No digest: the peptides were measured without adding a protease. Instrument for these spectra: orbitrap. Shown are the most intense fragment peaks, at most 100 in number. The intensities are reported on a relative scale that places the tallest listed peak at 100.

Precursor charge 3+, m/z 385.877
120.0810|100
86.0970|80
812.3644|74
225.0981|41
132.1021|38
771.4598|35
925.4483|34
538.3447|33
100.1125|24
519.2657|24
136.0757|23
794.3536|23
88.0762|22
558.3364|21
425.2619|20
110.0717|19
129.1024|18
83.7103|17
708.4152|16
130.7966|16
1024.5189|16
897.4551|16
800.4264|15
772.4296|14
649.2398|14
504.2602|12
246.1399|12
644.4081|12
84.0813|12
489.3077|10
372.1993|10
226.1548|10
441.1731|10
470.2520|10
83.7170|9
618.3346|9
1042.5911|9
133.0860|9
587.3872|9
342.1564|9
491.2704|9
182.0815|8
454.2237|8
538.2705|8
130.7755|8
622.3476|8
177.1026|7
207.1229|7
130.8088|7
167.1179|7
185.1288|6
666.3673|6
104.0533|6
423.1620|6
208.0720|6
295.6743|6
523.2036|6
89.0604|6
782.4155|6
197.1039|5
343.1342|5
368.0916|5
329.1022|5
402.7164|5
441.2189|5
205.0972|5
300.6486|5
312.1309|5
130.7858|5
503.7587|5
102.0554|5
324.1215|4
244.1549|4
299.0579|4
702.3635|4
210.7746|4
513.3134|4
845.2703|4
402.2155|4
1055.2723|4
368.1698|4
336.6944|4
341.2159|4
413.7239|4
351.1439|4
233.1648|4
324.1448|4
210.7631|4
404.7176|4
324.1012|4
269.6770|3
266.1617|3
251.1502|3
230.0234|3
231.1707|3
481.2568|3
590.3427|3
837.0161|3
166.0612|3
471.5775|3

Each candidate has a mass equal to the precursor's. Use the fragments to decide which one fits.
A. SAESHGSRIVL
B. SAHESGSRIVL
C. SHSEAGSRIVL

Option C, SHSEAGSRIVL.

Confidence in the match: 99%
Peak labels: 132.10: y1+, 231.17: y2+, 587.39: y5+, 644.41: y6+, 225.10: b2+, 312.13: b3+, 441.17: b4+, 812.36: b8+, 925.45: b9+, 1024.52: b10+, 423.16: b4-H2O+, 794.35: b8-H2O+, 454.22: b9-H2O++, 503.76: b10-H2O++, 197.10: a2+, 897.46: a9+, 86.10: imm(L/I), 102.06: imm(E), 110.07: imm(H)
Probably co-isolated: TRNFVIHRL (3+), giving 372.20: b3+, 425.26: y3+, 519.27: b4+, 538.34: y4+, 618.33: b5+